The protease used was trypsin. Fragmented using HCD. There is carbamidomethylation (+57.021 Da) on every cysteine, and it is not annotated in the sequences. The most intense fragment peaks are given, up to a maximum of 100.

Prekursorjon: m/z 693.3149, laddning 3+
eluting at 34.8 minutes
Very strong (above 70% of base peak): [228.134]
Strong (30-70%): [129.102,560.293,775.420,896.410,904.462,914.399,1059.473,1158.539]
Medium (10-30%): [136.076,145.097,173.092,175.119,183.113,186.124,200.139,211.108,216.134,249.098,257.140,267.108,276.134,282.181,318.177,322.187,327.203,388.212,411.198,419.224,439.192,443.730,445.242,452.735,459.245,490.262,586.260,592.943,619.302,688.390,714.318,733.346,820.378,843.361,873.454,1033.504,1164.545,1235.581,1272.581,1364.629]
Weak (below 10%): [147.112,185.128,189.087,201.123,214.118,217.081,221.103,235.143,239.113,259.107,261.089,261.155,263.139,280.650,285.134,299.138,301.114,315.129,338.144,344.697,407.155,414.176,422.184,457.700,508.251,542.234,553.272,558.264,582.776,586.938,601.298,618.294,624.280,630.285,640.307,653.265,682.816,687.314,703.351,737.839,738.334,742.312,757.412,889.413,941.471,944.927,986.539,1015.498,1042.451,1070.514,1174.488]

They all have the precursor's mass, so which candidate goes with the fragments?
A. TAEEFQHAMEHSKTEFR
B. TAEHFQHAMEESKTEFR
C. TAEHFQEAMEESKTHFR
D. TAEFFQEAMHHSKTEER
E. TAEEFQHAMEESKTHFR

C fits best.

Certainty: highly likely
Ions assigned:
a2: 145.10
b2: 173.09
y1: 175.12
internal ES-CO: 189.09
internal SK: 216.13
internal ES: 217.08
internal TH-H2O: 221.10
internal TH: 239.11
internal EH-H2O: 249.10
internal HF-CO: 257.14
internal ME: 261.09
internal EH: 267.11
internal FQ: 276.13
y4(2+): 280.65
internal HF: 285.13
y2: 322.19
internal AEH: 338.14
y5(2+): 344.70
y6(2+): 388.21
a4: 411.20
internal EHF: 414.18
b7(2+): 422.18
b4: 439.19
y7-H2O(2+): 443.73
y7(2+): 452.74
b8(2+): 457.70
y3: 459.25
y8-H2O(2+): 508.25
internal EHFQ: 542.23
a5: 558.26
y4: 560.29
y9(2+): 582.78
b5: 586.26
y14(3+): 592.94
y10(2+): 618.29
y11(2+): 682.82
p-H2O(3+): 687.31
y5: 688.39
b6: 714.32
y12-H2O(2+): 737.84
y12-NH3(2+): 738.33
y6-H2O: 757.41
y6: 775.42
y13(2+): 820.38
b7: 843.36
y7: 904.46
b8: 914.40
y8-H2O: 1015.50
y8: 1033.50
y9: 1164.55
b10: 1174.49
y10: 1235.58
y11: 1364.63